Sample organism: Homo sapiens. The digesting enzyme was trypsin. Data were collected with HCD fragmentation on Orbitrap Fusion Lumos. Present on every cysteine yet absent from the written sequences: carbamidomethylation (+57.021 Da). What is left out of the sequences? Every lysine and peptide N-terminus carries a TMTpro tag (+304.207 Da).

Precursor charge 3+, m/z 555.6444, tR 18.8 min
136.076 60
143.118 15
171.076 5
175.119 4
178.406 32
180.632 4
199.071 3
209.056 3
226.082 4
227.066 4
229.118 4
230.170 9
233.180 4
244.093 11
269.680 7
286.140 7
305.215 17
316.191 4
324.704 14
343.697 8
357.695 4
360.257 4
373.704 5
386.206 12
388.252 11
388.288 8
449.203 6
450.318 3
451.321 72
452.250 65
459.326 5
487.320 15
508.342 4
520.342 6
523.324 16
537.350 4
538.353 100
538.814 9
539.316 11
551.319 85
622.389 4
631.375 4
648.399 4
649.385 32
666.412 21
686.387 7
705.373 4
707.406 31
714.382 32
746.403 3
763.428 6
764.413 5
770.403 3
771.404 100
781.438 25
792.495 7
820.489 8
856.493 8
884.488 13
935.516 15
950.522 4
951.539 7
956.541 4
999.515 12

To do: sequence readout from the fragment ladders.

The precursor has m/z 555.6444 and charge 3+, which gives a neutral mass of 1663.911 Da.

Starting from water plus a proton (19.018), the y series reads from the C-terminus:
y1 451.321: +432.303 = K(+304.21)
y2 538.353: +87.032 = S
y3 666.412: +128.059 = Q
y4 781.438: +115.026 = D
y6 951.539: +170.101 = perhaps A + V, or G + L/I (order unknown)
Remaining mass between the last y ion and MH+: 713.38 = a gap, left open

b fragments, read from the N-terminus, starting with one proton (1.007):
b1 452.250: +451.243 = M(+15.99) with the terminal +304.21
b2 551.319: +99.069 = V
b3 714.382: +163.063 = Y
b4 771.404: +57.022 = G
b5 884.488: +113.084 = L/I
b6 999.515: +115.027 = D
Remainder from the last b ion to MH+ minus water: 647.39 = a gap, left open

The matched peptide reads M(+15.99)VYGLDQSK and has a calculated mass of 1663.910 Da. Telling L from I takes more than these masses.

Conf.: 99%
What each peak is: y1 451.321; y2 538.353; y2++ 269.680; y3 666.412; y4 781.438; y6 951.539; b1 452.250; b2 551.319; b3 714.382; b4 771.404; b5 884.488; b6 999.515; y2-H2O 520.342; y3-H2O 648.399; y3-NH3 649.385; y3-H2O++ 324.704; y4-H2O 763.428; y4-NH3 764.413; b2-CH4SO 487.320; b4-CH4SO 707.406; b5-CH4SO 820.489; b6-CH4SO 935.516; a2 523.324; a3 686.387; a5 856.493; int. LD 229.118; int. DQ 244.093; int. GLD 286.140; int. YGLD 449.203; imm. Y 136.076; cleaved tag 305.215